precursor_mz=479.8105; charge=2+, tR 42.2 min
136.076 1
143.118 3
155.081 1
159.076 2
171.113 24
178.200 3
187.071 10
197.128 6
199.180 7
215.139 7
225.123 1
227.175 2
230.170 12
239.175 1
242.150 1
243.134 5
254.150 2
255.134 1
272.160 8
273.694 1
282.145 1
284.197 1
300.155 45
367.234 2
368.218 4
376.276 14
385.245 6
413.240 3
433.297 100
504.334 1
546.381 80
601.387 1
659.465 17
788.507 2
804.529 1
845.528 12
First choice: (ac)-ASVLGIK(tmt)
Reliability: 60%
Other contenders: (ac)-ASVLIGK(tmt) [25%]
The peaks leave doubt about the order of one residue pair.
Precursor neutral mass: 957.606 Da
Explained peaks, assuming the first: y1 = 376.28; y3 = 546.38; y4 = 659.47; b3 = 300.16; b4 = 413.24; b3-18 = 282.15; a3 = 272.16; a4 = 385.25; internal-LG-28 = 143.12; internal-LG = 171.11; internal-LGI = 284.20; tag ion = 230.17

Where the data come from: The sample analysed here came from Mus musculus. The sample: run type: fraction series; material: liver; genotype: Hlcs floxed; time: 24 h fasted; tmt mix: eGFP-injected control and iCre-injected Hlcs liver knockout; fraction: 13. Proteins were proteolysed with trypsin. Spectra from Orbitrap Fusion Lumos, fragmentation method HCD.